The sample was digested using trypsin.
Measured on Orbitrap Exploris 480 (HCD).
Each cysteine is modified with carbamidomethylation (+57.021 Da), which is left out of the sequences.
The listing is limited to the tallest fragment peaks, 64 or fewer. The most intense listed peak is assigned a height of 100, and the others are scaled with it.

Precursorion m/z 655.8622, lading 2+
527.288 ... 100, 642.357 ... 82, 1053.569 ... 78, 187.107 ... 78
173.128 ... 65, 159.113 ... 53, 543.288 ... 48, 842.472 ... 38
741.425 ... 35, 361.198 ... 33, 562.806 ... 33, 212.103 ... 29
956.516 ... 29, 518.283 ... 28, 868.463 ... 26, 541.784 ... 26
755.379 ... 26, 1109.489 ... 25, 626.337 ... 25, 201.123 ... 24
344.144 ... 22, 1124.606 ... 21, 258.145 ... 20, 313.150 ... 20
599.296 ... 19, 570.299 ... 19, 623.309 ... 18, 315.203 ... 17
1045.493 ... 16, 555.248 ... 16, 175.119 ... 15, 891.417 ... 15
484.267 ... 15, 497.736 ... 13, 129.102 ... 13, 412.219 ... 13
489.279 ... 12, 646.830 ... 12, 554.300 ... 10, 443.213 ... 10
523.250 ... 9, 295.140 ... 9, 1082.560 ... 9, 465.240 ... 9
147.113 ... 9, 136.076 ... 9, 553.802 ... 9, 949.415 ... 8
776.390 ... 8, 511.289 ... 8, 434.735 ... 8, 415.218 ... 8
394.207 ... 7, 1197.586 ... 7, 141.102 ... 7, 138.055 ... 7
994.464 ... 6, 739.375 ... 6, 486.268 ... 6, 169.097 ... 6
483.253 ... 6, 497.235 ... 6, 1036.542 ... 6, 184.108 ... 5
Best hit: SVAPNTVVGGNPAK
Estimated confidence: probable
Mods: none
Chemical formula: C56H95N17O19
Mass error: +8.3 ppm
Intensity explained: 60%
Bonds covered: 10 of 13
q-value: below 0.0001
Protein: Acyltransferase (DWX27_06890, A0AAQ0LUN8)
Location: 119-132
Precursor neutral mass: 1309.710 Da
Annotation: 129.102 -> y1-H2O, 147.113 -> y1, 159.113 -> a2, 169.097 -> b2-H2O, 184.108 -> int. PN-CO, 187.107 -> b2, 201.123 -> y2-NH3, 212.103 -> int. PN, 258.145 -> b3, 295.140 -> int. PNT-H2O, 313.150 -> int. PNT, 315.203 -> y3, 412.219 -> y4-NH3, 486.268 -> y5, 511.289 -> int. PNTVV, 518.283 -> y11-H2O++, 527.288 -> y11++, 543.288 -> y6, 553.802 -> y12-H2O++, 554.300 -> y12-H2O++ iso1, 562.806 -> y12++, 642.357 -> y7, 741.425 -> y8, 842.472 -> y9, 956.516 -> y10, 1036.542 -> y11-NH3, 1053.569 -> y11, 1124.606 -> y12